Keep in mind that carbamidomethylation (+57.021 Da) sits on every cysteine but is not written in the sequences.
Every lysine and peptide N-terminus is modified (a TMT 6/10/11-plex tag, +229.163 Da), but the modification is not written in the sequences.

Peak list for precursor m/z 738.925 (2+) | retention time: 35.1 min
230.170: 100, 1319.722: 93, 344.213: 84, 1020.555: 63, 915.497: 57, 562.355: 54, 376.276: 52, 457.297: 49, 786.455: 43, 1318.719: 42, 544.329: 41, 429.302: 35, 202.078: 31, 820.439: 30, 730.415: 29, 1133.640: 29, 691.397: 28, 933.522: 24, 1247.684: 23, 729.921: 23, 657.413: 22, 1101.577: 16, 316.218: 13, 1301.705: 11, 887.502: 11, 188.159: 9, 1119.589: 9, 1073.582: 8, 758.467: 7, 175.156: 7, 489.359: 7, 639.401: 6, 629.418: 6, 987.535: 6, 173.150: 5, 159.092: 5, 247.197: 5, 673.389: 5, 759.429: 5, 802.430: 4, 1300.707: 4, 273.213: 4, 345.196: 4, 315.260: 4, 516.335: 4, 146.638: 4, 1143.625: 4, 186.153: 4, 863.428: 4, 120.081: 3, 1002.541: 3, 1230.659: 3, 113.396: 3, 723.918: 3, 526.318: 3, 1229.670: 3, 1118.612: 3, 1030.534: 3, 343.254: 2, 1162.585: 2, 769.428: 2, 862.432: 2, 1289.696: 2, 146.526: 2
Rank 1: NISLEEWK (99%)
PTMs: only the fixed ones; Elemental formula: C62[13C]8H111N13[15N]2O19; Intensity explained: 73%; Backbone bonds with an ion: 7 of 7; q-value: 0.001; Precursor neutral mass: 1475.835 Da; Order not shown by the fragments: none
Fragment ions: 230.17 is intact tag, 344.21 is b1, 1020.56 is y6, 915.50 is b6, 562.36 is y2, 376.28 is y1, 457.30 is b2, 786.46 is b5, 544.33 is b3, 429.30 is a2, 820.44 is y4, 730.42 is precursor-NH3²⁺, 1133.64 is y7, 691.40 is y3, 933.52 is y5, 729.92 is precursor-H2O²⁺, 657.41 is b4, 1101.58 is b7, 316.22 is a1, 887.50 is a6, 1073.58 is a7, 639.40 is b4-H2O, 629.42 is a4, 159.09 is imm W, 673.39 is y3-H2O, 802.43 is y4-H2O, 516.34 is a3, 1002.54 is y6-H2O, 526.32 is b3-H2O, 769.43 is b5-NH3

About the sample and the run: The biological source of the sample is Chryseobacterium sp. P567. The sample: strain: WX1; material: cells; time: 24 h; medium: doxycycline degradation medium. Cleavage enzyme: trypsin. MS/MS on Orbitrap Exploris 480, fragmentation by HCD.